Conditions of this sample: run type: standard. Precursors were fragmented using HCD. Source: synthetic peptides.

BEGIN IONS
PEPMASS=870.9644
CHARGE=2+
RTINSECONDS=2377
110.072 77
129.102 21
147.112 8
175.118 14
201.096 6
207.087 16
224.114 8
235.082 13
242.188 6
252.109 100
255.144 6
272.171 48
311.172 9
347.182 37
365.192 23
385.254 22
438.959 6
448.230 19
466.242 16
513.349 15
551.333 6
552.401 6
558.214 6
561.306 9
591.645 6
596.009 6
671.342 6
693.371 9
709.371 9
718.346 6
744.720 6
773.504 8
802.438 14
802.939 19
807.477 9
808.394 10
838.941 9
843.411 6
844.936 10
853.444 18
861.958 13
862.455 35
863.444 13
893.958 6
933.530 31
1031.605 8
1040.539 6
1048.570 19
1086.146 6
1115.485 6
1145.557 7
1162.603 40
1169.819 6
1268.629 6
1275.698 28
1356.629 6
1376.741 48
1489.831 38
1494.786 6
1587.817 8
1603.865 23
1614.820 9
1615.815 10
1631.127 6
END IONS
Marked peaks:
y1: 175.12
y2: 272.17
y3: 385.25
y4: 513.35
y6: 773.50
y7: 933.53
y8: 1048.57
y9: 1162.60
y10: 1275.70
y11: 1376.74
y12: 1489.83
y13: 1603.87
y13^2: 802.44
b2: 252.11
b3: 365.19
b4: 466.24
b6: 693.37
b7: 808.39
b9: 1115.49
y2-17: 255.14
y9-17: 1145.56
b2-17: 235.08
b3-18: 347.18
b4-18: 448.23
b5-18: 561.31
a2: 224.11
precursor-18^2: 861.96
precursor-17^2: 862.46
int. LK: 242.19
imm(H): 110.07
y13^2 iso1: 802.94
Top candidate: HNLTLNDC[Carbamidomethyl]FLKIPR
Reliability: very high
Next best: n/a
Matched intensity: 73%
Neutral mass: 1739.914 Da